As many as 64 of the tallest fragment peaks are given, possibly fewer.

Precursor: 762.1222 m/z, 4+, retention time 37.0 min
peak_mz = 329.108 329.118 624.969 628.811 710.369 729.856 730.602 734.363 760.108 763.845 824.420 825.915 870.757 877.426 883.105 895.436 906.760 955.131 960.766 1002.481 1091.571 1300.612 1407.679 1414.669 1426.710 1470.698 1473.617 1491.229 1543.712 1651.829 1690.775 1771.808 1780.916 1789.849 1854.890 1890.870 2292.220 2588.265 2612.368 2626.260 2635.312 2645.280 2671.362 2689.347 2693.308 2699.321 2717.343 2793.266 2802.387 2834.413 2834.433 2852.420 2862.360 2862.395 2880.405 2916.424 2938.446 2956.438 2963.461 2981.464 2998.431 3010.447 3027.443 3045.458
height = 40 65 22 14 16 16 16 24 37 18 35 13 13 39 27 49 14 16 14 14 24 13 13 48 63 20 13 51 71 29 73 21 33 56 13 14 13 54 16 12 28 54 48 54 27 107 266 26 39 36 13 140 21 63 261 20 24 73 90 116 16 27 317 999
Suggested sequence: EDEINKRTNAENEFVTIKKDVDGAYM[+15.9949]
P(correct): 90%
Mods: oxidation on M26
Calculated monoisotopic mass: 3044.4397 Da
Mass error: +6.6 ppm
Share of listed intensity explained: 60%
Source protein: Keratin, type II cytoskeletal 1 (KRT1, P04264)
Protein positions: 271-296
Organism: Homo sapiens
Specificity: one end was not made by the enzyme
Order taken from the database: D2-E11, K18-A24
Assignments:
ion	m/z
y2	329.118
y11^2	628.811
y25^4	729.856
b13-NH3^2	763.845
b15^2	895.436
b17^2	1002.481
y10-CH4SO	1091.571
b11	1300.612
b12	1414.669
b13	1543.712
b14	1690.775
b15-H2O	1771.808
b15	1789.849
b16	1890.870
a24	2689.347
b24-H2O	2699.321
b24	2717.343
a25	2852.420
b25-H2O	2862.395
b25	2880.405
y25	2916.424
precursor	3045.458

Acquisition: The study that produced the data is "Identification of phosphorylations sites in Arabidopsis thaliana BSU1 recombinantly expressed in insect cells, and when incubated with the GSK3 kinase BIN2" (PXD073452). This sample is of Arabidopsis thaliana origin. The study maps in vitro phosphorylation sites of the Arabidopsis phosphatase BSU1 (Kelch domain, phosphatase domain and full-length protein) expressed in baculovirus-infected insect cells. The proteins were analysed alone (control) or after incubation with the GSK3 kinase BIN2 expressed in E. coli, with ATP and MgCl2. Recombinant proteins run on SDS-PAGE, Coomassie-stained bands excised and digested with trypsin or chymotrypsin; nano-LC C18 reversed-phase separation with data-dependent MS/MS on a timsTOF Pro (PASEF) or Orbitrap Fusion (HCD, ion trap MS2). Protease used: chymotrypsin.